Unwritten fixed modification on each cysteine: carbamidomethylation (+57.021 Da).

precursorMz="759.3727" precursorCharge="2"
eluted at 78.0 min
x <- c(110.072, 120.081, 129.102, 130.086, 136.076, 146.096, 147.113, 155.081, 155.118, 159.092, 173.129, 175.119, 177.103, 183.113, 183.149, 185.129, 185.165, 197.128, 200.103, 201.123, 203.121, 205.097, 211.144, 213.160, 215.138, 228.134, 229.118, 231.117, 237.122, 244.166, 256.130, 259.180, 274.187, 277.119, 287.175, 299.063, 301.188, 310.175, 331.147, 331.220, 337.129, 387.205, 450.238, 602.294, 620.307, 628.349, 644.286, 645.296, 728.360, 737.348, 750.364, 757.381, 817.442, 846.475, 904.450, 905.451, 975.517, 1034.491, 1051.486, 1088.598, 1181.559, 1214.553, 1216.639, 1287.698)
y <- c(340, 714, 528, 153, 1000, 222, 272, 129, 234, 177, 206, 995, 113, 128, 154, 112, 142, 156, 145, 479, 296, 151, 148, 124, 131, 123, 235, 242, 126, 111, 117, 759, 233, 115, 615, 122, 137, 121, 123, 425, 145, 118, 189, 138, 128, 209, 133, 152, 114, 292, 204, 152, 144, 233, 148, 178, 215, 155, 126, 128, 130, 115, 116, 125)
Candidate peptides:
- (+26)-LFYSTFATDDRR - about even
Peak labels:
* 175.119 = y1 +R
* 331.220 = y2 +R
* 287.175 = b2 +(+26)-LF
* 450.238 = b3 +Y
* 645.296 = y5-17
* 1051.486 = y9-17
* 1214.553 = y10-17
* 620.307 = b5-18
* 259.180 = a2
* 750.364 = precursor-18^2+
* 120.081 = imm F
* 136.076 = imm Y

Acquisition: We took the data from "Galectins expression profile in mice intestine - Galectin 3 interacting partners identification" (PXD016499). The origin of the sample is Mus musculus. The sample: strain: C57BL/6; material: jejunum enterocytes. Enzyme: trypsin. Fragmentation method: HCD.